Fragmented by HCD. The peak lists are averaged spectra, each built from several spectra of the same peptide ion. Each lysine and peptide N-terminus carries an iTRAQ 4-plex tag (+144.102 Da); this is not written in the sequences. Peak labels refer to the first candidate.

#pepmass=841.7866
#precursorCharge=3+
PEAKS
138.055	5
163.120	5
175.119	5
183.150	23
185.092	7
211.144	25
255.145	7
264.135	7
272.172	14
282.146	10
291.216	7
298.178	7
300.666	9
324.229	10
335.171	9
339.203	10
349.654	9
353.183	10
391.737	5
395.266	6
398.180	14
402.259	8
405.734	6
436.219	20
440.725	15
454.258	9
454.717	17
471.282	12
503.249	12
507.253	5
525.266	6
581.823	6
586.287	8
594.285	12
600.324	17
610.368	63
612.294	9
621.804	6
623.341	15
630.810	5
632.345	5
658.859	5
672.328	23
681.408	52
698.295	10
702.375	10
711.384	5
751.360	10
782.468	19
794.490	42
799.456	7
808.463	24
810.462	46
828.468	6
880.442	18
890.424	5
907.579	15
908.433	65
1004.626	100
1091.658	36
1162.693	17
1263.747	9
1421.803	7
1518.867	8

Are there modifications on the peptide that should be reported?
Yes, this peptide carries phosphorylation on S3.

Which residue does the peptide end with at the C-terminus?
Arginine [R].

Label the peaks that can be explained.
1004.626: y9, 908.433: b6, 610.368: y5, 681.408: y6, 810.462: b6-98, 794.490: y7, 1091.658: y10, 211.144: internal PL, 808.463: y16^2+, 183.150: internal PL-28, 672.328: b11-18^2+, 880.442: a6, 454.717: b6^2+, 1162.693: y11, 600.324: b4-98, 907.579: y8, 272.172: y2, 398.180: b5^2+, 503.249: b7^2+, 471.282: b3-98, 353.183: internal PPSA, 339.203: internal PLQ, 698.295: b4, 282.146: internal PPS, 751.360: b13-18^2+, 324.229: internal PLL, 454.258: b7-98^2+, 1263.747: y12, 349.654: b4^2+, 300.666: b4-98^2+, 586.287: b9-18^2+, 402.259: b2, 1518.867: y15, 264.135: internal PPS-18, 185.092: internal PS, 799.456: y16-18^2+, 255.145: y2-17, 1421.803: y14, 298.178: internal SPL, 621.804: b10-18^2+, 525.266: internal PPSATA, 395.266: internal PLLA, 581.823: b10-98^2+, 405.734: b6-98^2+, 890.424: b6-18, 632.345: b11-98^2+, 630.810: b10^2+, 175.119: y1

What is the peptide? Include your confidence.
* TRS(+79.97)EPLPPSATASPLLAPLQPR (fairly high)

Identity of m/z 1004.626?
The ion at m/z 1004.626 is y9, corresponding to the last 9 residues (PLLAPLQPR), charge 1+.